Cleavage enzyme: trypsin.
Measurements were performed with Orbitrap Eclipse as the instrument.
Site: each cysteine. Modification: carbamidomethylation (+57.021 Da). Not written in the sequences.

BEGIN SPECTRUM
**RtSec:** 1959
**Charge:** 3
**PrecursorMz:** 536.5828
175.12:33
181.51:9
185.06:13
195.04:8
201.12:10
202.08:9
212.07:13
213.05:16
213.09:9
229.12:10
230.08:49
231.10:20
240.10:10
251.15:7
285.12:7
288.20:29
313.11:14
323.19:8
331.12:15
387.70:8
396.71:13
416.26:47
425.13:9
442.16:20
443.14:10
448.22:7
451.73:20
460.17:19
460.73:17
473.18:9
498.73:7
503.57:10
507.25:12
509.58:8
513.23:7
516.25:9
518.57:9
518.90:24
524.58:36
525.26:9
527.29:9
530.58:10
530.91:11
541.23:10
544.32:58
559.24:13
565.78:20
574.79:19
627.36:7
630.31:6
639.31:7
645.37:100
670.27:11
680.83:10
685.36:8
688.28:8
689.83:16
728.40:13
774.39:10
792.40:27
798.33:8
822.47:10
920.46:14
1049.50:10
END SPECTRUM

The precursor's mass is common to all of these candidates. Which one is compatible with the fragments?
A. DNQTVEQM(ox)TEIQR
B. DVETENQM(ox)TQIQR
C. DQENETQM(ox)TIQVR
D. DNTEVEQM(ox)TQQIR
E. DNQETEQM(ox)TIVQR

The peptide is DNTEVEQM(ox)TQQIR (D).

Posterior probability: 0.99
Fragment matches: 175.12 y1, 201.12 internal-EV-CO, 202.08 a2, 212.07 b2-H2O, 213.05 b2-NH3, 213.09 internal-TE-H2O, 229.12 internal-EV, 230.08 b2, 231.10 internal-TE, 288.20 y2, 313.11 b3-H2O, 323.19 y5++, 331.12 b3, 387.70 y6-H2O++, 396.71 y6++, 416.26 y3, 442.16 b4-H2O, 443.14 b4-NH3, 451.73 y7-H2O++, 460.17 b4, 460.73 y7++, 516.25 y8-H2O++, 525.26 y8++, 527.29 y4-NH3, 530.58 precursor-H2O+++, 530.91 precursor-NH3+++, 541.23 b5-H2O, 544.32 y4, 559.24 b5, 565.78 y9-H2O++, 574.79 y9++, 627.36 y5-H2O, 630.31 y10-H2O++, 639.31 y10++, 645.37 y5, 670.27 b6-H2O, 680.83 y11-H2O++, 688.28 b6, 689.83 y11++, 728.40 y6-CH4SO, 774.39 y6-H2O, 792.40 y6, 798.33 b7-H2O, 920.46 y7, 1049.50 y8